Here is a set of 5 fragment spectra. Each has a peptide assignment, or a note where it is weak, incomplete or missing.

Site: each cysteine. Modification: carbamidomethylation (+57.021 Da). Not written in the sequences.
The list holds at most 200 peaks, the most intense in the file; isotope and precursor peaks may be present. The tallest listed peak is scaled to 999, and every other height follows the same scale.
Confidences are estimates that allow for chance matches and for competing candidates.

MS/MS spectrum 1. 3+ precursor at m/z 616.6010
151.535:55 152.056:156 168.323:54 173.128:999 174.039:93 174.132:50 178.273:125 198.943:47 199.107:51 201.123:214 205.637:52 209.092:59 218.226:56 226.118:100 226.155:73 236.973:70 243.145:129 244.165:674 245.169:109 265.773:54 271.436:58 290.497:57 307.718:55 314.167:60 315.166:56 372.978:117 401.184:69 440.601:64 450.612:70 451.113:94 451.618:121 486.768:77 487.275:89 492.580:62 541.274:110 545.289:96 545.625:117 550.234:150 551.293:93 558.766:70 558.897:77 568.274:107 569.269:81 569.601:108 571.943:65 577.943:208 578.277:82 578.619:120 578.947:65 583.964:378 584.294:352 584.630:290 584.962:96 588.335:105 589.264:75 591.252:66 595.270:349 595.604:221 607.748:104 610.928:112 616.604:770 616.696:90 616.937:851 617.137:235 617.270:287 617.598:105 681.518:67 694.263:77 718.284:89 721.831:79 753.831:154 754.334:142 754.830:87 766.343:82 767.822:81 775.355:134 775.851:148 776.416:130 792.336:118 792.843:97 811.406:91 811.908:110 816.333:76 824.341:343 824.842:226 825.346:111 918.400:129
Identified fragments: no assignments
Potential peptides: none found

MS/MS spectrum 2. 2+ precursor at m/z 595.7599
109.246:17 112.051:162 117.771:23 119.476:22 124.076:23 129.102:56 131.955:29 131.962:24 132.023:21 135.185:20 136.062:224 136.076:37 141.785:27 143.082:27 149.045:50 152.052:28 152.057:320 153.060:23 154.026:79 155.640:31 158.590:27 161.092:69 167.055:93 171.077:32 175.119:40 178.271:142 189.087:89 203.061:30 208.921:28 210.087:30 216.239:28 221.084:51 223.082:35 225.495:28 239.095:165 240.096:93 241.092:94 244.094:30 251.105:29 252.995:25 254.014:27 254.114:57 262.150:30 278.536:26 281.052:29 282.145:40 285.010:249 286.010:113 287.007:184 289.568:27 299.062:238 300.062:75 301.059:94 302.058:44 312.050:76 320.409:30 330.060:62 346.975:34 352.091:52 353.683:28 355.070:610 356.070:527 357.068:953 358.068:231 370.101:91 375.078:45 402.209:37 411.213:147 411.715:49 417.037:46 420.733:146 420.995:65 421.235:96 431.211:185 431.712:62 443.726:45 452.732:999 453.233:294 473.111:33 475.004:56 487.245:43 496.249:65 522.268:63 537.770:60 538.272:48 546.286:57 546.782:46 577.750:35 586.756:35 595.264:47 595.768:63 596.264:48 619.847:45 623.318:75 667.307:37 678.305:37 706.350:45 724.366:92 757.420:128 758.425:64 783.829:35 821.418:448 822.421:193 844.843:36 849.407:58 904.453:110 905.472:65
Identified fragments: 161.092 a2 | 171.077 b2-H2O | 175.119 y1 | 189.087 b2 | 262.150 y2 | 352.091 b3-H2O | 353.683 y6-H2O++ | 370.101 b3 | 402.209 y7-H2O++ | 411.213 y7++ | 411.715 y7++ M+1 | 452.732 y8-H3PO4++ | 453.233 y8-H3PO4++ M+1 | 496.249 y9-H3PO4++ | 522.268 y4 | 586.756 precursor-H2O++ | 595.768 precursor++ | 596.264 precursor++ M+1 | 623.318 y5 | 706.350 y6-H2O | 724.366 y6 | 757.420 y7-CH4SO | 758.425 y7-CH4SO M+1 | 821.418 y7 | 822.421 y7 M+1 | 904.453 y8-H3PO4 | 905.472 y8-H3PO4 M+1
Potential peptides:
1. TST[+79.9663]PTTM[+15.9949]LSR [0.98]
Modifications: phosphorylation on T3 and oxidation on M7
Error: +0.2 ppm
Bond coverage: 7 of 9

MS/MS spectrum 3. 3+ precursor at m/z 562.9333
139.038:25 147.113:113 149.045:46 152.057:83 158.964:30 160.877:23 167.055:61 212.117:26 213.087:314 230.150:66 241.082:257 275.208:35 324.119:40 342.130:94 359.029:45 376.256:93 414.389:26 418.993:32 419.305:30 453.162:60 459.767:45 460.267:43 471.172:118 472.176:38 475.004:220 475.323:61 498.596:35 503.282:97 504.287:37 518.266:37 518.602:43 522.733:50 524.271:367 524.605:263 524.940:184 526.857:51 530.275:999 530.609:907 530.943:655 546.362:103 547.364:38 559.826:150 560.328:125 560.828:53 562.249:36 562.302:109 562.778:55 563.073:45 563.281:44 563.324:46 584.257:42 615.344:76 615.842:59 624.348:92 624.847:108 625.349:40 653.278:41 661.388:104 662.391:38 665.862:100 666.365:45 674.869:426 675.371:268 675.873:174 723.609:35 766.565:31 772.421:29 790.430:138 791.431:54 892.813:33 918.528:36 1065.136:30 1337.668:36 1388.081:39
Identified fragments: 147.113 y1 | 230.150 internal-TK | 241.082 b2-H3PO4 | 275.208 y2 | 342.130 b3-H3PO4 | 376.256 y3 | 459.767 y8++ | 460.267 y8++ M+1 | 471.172 b4-H3PO4 | 472.176 b4-H3PO4 M+1 | 475.323 y4 | 503.282 y9++ | 530.275 precursor-H3PO4+++ | 530.609 precursor-H3PO4+++ M+1 | 530.943 precursor-H3PO4+++ M+2 | 546.362 y5 | 547.364 y5 M+1 | 559.826 y10++ | 560.328 y10++ M+1 | 560.828 y10++ M+2 | 584.257 b5-H3PO4 | 615.344 y11-H2O++ | 615.842 y11-H2O++ M+1 | 624.348 y11++ | 624.847 y11++ M+1 | 625.349 y11++ M+2 | 661.388 y6 | 662.391 y6 M+1 | 665.862 y12-H2O++ | 666.365 y12-H2O++ M+1 | 674.869 y12++ | 675.371 y12++ M+1 | 675.873 y12++ M+2 | 772.421 y7-H2O | 790.430 y7 | 791.431 y7 M+1 | 918.528 y8
Potential peptides:
1. [+42.0106]-S[+79.9663]ETELSKEDAVTKK [0.90]
2. [+42.0106]-SET[+79.9663]ELSKEDAVTKK [0.10]
The doubt is over which residue is modified.
Modifications: acetylation on the N-terminus and phosphorylation on S1
Error: +1.2 ppm
Bond coverage: 12 of 13

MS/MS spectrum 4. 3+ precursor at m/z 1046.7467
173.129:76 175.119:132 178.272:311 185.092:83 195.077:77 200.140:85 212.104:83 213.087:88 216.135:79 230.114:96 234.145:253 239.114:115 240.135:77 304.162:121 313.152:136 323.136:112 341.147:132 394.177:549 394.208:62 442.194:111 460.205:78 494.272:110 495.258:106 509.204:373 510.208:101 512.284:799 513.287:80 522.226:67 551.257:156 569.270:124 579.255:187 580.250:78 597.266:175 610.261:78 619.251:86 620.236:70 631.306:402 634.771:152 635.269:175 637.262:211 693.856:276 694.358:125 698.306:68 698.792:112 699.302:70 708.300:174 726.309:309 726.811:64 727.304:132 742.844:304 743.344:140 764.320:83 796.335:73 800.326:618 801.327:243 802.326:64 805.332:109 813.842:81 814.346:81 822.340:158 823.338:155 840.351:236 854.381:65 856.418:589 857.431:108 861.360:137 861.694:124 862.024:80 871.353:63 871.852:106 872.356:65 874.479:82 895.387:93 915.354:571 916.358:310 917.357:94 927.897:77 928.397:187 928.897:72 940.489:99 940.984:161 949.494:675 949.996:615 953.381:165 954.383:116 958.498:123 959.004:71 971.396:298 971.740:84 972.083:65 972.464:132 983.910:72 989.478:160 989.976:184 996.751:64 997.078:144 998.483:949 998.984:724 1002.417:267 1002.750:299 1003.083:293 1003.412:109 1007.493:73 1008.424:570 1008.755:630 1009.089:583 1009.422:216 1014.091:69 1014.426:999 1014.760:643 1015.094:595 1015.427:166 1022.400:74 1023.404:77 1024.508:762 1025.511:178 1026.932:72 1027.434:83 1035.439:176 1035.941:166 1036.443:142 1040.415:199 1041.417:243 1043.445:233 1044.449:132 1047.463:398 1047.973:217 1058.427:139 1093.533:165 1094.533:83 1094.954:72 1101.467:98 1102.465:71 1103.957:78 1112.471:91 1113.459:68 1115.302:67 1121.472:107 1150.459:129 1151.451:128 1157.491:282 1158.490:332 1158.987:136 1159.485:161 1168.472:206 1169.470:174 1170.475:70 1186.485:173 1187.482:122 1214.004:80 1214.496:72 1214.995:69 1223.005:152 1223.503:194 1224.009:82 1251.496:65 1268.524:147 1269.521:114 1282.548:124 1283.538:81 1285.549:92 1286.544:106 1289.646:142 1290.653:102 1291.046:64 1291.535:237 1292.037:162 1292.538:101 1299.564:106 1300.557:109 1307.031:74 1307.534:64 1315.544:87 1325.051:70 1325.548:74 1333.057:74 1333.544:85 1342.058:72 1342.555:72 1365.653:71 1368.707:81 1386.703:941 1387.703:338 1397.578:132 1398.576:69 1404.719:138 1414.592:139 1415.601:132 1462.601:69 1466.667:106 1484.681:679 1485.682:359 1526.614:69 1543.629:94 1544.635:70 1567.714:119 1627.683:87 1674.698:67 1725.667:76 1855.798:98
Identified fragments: 213.087 b2-H2O | 216.135 y2-H2O | 234.145 y2 | 341.147 b3-H2O | 394.177 y3 | 442.194 b4-H2O | 460.205 b4 | 509.204 y4 | 510.208 y4 M+1 | 522.226 y8++ | 569.270 a5 | 579.255 y9++ | 597.266 b5 | 619.251 y5-H2O | 620.236 y5-NH3 | 634.771 y10-NH3++ | 635.269 y10-NH3++ M+1 | 637.262 y5 | 698.306 a6 | 698.792 y11-H2O++ | 699.302 y11-H2O++ M+1 | 708.300 b6-H2O | 726.309 b6 | 727.304 b6 M+1 | 800.326 y6 | 801.327 y6 M+1 | 802.326 y6 M+2 | 813.842 b14-H3PO4++ | 814.346 b14-H3PO4++ M+1 | 822.340 b7-H2O | 823.338 b7-H2O M+1 | 840.351 b7 | 871.353 y14-H3PO4++ | 871.852 y14-H3PO4++ M+1 | 872.356 y14-H3PO4++ M+2 | 915.354 y7 | 916.358 y7 M+1 | 917.357 y7 M+2 | 927.897 y15-H3PO4++ | 953.381 b8-H2O | 954.383 b8-H2O M+1 | 971.396 b8 | 1014.091 precursor-H3PO4+++ | 1035.439 y17-H3PO4++ | 1035.941 y17-H3PO4++ M+1 | 1036.443 y17-H3PO4++ M+2 | 1040.415 b9-H2O | 1041.417 b9-H2O M+1 | 1043.445 y8 | 1044.449 y8 M+1 | 1058.427 b9 | 1157.491 y9 | 1158.490 a10 | 1159.485 a10 M+1 | 1168.472 b10-H2O | 1169.470 b10-H2O M+1 | 1170.475 b10-H2O M+2 | 1186.485 b10 | 1187.482 b10 M+1 | 1251.496 b20++ | 1268.524 y10-NH3 | 1269.521 y10-NH3 M+1 | 1282.548 b11-NH3 | 1283.538 b11-NH3 M+1 | 1285.549 y10 | 1286.544 y10 M+1 | 1291.046 y21-H3PO4++ | 1299.564 b11 | 1300.557 b11 M+1 | 1397.578 y11-NH3 | 1398.576 y11-NH3 M+1 | 1414.592 y11 | 1415.601 y11 M+1 | 1526.614 y12-NH3 | 1543.629 y12 | 1544.635 y12 M+1
Potential peptides:
1. ETQTHENMSQLS[+79.9663]EEEQNKDYQDCSK [0.99]
Modifications: phosphorylation on S12
Error: -1.4 ppm
Bond coverage: 19 of 24

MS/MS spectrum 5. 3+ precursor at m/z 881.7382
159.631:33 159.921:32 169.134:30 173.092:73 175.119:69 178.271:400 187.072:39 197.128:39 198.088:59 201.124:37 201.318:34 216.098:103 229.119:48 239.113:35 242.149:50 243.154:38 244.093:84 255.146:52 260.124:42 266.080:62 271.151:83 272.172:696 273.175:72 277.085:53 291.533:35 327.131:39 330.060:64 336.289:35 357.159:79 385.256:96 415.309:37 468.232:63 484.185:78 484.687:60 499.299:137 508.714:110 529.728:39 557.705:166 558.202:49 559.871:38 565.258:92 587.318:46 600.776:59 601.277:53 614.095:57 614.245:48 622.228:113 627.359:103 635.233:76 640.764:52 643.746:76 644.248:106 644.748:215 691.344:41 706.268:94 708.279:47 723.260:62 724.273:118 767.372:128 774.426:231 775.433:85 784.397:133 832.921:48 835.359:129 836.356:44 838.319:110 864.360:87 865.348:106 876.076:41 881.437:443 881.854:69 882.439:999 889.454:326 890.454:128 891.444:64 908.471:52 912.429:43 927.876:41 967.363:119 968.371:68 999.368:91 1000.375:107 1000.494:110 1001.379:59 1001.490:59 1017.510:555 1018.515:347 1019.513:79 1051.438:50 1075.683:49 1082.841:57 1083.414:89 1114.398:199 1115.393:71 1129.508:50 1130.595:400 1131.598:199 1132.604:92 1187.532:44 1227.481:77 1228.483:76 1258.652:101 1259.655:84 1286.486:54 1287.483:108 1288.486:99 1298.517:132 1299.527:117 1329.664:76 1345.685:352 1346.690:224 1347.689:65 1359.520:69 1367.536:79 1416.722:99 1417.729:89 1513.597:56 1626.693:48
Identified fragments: 175.119 y1 | 198.088 internal-QS-H2O | 216.098 internal-QS | 242.149 internal-QI | 244.093 internal-NE | 255.146 y2-NH3 | 271.151 b2 | 272.172 y2 | 273.175 y2 M+1 | 277.085 internal-EM[+15.9949] | 385.256 y3 | 468.232 b4-H3PO4 | 484.185 b8++ | 484.687 b8++ M+1 | 499.299 y4 | 508.714 b9-H3PO4++ | 557.705 b9++ | 558.202 b9++ M+1 | 565.258 b10-H3PO4++ | 600.776 b11-H3PO4++ | 601.277 b11-H3PO4++ M+1 | 614.245 b10++ | 627.359 y5 | 635.233 b5-H2O | 640.764 b11-H2O++ | 706.268 b6-H2O | 724.273 b6 | 774.426 y6 | 775.433 y6 M+1 | 838.319 b7 | 889.454 y7 | 890.454 y7 M+1 | 891.444 y7 M+2 | 967.363 b8 | 968.371 b8 M+1 | 1017.510 y8 | 1018.515 y8 M+1 | 1019.513 y8 M+2 | 1114.398 b9 | 1115.393 b9 M+1 | 1129.508 b10-H3PO4 | 1130.595 y9 | 1131.598 y9 M+1 | 1132.604 y9 M+2 | 1227.481 b10 | 1228.483 b10 M+1 | 1258.652 y10 | 1259.655 y10 M+1 | 1298.517 b11 | 1299.527 b11 M+1 | 1345.685 y11 | 1346.690 y11 M+1 | 1347.689 y11 M+2 | 1367.536 b12-H2O | 1416.722 y12 | 1417.729 y12 M+1 | 1513.597 b13 | 1626.693 b14
Potential peptides:
1. RNS[+79.9663]QSANEM[+15.9949]LASQIQDFQNIPR [0.95]
2. RNSQS[+79.9663]ANEM[+15.9949]LASQIQDFQNIPR [0.05]
The doubt is over which residue is modified.
Modifications: phosphorylation on S3 and oxidation on M9
Error: +0.7 ppm
Bond coverage: 17 of 21

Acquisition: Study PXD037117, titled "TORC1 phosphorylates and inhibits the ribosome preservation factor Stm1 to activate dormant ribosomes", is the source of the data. Species in the dataset: Saccharomyces cerevisiae and Homo sapiens. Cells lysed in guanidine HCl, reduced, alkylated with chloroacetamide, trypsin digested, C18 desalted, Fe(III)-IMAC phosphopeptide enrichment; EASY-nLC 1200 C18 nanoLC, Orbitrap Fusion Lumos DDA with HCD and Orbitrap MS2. The spectra were recorded on Orbitrap Fusion Lumos.